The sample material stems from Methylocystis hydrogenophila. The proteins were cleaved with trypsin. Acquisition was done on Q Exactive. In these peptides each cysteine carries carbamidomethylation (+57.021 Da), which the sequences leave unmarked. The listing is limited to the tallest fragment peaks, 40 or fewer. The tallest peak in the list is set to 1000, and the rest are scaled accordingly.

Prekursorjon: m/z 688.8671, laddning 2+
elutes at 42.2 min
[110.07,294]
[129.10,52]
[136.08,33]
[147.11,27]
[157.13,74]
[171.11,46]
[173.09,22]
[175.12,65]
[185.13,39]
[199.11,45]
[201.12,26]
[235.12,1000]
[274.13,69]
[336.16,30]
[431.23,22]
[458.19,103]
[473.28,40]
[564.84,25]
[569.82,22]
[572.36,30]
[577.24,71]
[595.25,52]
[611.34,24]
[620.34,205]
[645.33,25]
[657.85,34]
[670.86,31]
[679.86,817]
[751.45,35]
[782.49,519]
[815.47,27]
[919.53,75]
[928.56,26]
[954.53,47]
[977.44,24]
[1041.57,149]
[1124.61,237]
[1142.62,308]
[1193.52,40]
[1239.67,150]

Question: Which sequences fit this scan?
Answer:
  HPTSGDPIVAGIGR 99%

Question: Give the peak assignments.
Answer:
- y1, 175.12
- y5, 473.28
- y6, 572.36
- y8, 782.49
- y11, 1041.57
- y12, 1142.62
- y13, 1239.67
- y13^2, 620.34
- b2, 235.12
- b6, 595.25
- y12-H2O, 1124.61
- y13-H2O^2, 611.34
- b6-H2O, 577.24
- p-H2O^2, 679.86
- internal VA, 171.11
- internal PT, 199.11
- internal PTSGD, 458.19
- imm. H, 110.07

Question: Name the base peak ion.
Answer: The ion b2 accounts for m/z 235.12: the first 2 residues (HP), charge 1+.

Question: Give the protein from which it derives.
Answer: DNA topoisomerase 1 (topA, A0A3G8M1L3, Methylocystis rosea), residues 720 to 733.